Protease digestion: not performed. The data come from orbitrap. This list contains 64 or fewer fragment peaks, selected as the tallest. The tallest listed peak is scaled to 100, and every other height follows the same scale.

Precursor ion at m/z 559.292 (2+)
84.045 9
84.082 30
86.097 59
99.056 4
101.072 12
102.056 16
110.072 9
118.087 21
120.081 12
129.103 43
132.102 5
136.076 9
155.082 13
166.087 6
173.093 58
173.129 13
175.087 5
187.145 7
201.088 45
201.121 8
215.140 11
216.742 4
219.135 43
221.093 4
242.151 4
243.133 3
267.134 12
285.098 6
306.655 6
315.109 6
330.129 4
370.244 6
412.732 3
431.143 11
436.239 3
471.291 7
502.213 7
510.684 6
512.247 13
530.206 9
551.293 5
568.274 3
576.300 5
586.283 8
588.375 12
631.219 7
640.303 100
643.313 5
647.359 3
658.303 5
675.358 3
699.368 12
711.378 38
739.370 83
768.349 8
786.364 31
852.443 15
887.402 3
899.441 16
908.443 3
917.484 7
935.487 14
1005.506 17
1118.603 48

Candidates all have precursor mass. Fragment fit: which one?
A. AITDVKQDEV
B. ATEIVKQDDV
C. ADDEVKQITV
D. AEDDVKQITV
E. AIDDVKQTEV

Answer: D
In terms of matched b and y ions, the counts are 1 for A, 2 for B, 8 for C, 10 for D and 1 for E.

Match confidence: 99%
Fragment matches:
118.087  y1
219.135  y2
588.375  y5
917.484  y8
201.088  b2
431.143  b4
530.206  b5
658.303  b6
786.364  b7
899.441  b8
201.121  y2-H2O
640.303  b6-H2O
768.349  b7-H2O
173.093  a2
502.213  a5
187.145  internal IT-CO
215.140  internal IT
242.151  internal QI
330.129  internal DDV
370.244  internal KQI
471.291  internal KQIT
84.045  imm E-H2O
84.082  imm K-NH3
86.097  imm L/I
101.072  imm Q
102.056  imm E